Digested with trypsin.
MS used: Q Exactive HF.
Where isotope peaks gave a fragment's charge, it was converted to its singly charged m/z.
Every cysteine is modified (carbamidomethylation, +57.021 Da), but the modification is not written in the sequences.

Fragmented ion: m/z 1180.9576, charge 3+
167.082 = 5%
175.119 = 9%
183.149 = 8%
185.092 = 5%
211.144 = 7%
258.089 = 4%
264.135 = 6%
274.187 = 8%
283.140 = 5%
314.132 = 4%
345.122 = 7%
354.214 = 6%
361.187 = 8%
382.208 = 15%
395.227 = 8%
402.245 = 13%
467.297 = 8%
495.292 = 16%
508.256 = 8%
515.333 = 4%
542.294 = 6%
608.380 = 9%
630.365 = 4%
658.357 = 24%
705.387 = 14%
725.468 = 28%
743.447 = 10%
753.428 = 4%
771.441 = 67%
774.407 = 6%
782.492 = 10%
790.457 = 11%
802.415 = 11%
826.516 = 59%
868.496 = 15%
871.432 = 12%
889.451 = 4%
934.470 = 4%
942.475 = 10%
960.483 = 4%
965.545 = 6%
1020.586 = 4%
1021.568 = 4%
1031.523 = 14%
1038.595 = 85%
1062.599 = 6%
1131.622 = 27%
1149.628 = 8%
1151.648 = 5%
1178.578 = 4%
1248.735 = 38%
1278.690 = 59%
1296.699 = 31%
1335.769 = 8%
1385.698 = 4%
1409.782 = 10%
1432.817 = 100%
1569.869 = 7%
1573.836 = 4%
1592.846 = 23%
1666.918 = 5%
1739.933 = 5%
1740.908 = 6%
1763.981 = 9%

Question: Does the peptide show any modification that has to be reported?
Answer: Nope.

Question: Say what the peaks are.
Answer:
167.08  PS-H2O internal
175.12  y1
183.15  a2
185.09  PS internal
211.14  b2
258.09  CP internal
274.19  y2
283.14  PAGG internal
345.12  CPS internal
382.21  PAGGV internal
395.23  PSPL internal
402.25  y3
467.30  a6
495.29  b6
515.33  y4
542.29  PPSFL internal
608.38  b7
725.47  y6
743.45  a8
753.43  b8-H2O
771.44  b8
826.52  y7
868.50  b9
965.55  b10
1020.59  y9-H2O
1021.57  y9-NH3
1038.60  y9
1062.60  b11
1131.62  b12-H2O
1149.63  b12
1248.74  y11
1278.69  b13-H2O
1296.70  b13
1335.77  y12
1409.78  b14
1432.82  y13
1592.85  y14

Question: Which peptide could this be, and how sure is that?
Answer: LPAGGVLYPPPSFLYSAAFCPSPLPDTPLLQVR
Conf.: 0.95
Close rivals: nothing close

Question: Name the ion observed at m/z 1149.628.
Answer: The peak at m/z 1149.628 is the ion b12, which here means the first 12 residues (LPAGGVLYPPPS), charge 1+.